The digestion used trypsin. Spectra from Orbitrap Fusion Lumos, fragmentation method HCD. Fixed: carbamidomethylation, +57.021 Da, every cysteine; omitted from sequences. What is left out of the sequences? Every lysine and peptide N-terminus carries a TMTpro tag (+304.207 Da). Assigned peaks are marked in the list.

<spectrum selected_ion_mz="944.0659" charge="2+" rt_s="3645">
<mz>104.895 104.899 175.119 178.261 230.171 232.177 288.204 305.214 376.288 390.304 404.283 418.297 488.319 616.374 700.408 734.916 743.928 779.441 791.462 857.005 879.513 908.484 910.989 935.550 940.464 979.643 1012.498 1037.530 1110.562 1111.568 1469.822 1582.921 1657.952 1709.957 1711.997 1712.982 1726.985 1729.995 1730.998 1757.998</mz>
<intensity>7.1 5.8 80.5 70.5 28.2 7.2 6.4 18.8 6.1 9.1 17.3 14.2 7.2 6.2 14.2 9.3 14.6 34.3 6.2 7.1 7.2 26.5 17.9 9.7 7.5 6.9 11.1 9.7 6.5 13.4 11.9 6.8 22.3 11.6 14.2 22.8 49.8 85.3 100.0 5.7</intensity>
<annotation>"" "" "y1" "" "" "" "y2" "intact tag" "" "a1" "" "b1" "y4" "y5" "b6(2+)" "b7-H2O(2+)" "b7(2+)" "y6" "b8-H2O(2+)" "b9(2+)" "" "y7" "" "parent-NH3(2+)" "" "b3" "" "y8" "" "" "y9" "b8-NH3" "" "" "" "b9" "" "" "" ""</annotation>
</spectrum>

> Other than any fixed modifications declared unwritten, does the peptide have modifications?
Modifications to report: none.

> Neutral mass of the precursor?
That works out to 1886.117 Da: (m/z − 1.00728) × 2.

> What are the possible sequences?
LKEEYQSLIR - 99%

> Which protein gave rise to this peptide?
Ubiquitin-fold modifier-conjugating enzyme 1 (Ufc1, Q9CR09), residues 32 to 41.